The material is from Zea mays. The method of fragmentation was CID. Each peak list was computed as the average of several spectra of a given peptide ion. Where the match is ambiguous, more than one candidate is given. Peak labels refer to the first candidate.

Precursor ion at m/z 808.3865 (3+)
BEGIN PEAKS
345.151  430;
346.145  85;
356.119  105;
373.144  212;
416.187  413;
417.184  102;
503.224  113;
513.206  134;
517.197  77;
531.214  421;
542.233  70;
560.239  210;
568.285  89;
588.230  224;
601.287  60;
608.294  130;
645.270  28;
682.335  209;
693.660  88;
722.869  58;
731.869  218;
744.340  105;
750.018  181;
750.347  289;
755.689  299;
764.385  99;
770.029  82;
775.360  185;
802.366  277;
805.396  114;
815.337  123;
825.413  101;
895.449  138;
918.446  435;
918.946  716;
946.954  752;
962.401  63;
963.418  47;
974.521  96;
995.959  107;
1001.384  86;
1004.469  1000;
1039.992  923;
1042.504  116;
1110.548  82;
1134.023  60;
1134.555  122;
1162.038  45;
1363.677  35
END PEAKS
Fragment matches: y6 = 608.294, y7 +R = 764.385, y9 +PI = 974.521, y10 +C(+57.02) = 1134.555, y12 +TQ = 1363.677, y12^2+ = 682.335, y13^2+ +V = 731.869, y14^2+ +F = 805.396, y16^2+ +PE = 918.446, y17^2+ +G = 946.954, y18^2+ +D = 1004.469, y19^2+ +A = 1039.992, y19^3+ = 693.660, y20^3+ +W = 755.689, b3 +TGW = 345.151, b4 +A = 416.187, b5 +D = 531.214, b6 +G = 588.230, y13-H2O^2+ = 722.869, y18-NH3^2+ = 995.959, b5-H2O = 513.206, a5 = 503.224, a6 = 560.239, parent-H2O^3+ = 802.366, internal WAD = 373.144, b4 isotope = 417.184, y16^2+ isotope = 918.946
Possible peptides:
1. TGWADGPEFVTQC(+57.02)PIRPGGSYK	0.99
Modifications: carbamidomethylation on C13
Molecular formula: C108H159N29O33S
Theoretical neutral mass: 2422.1376 Da
Bonds covered: 12 of 21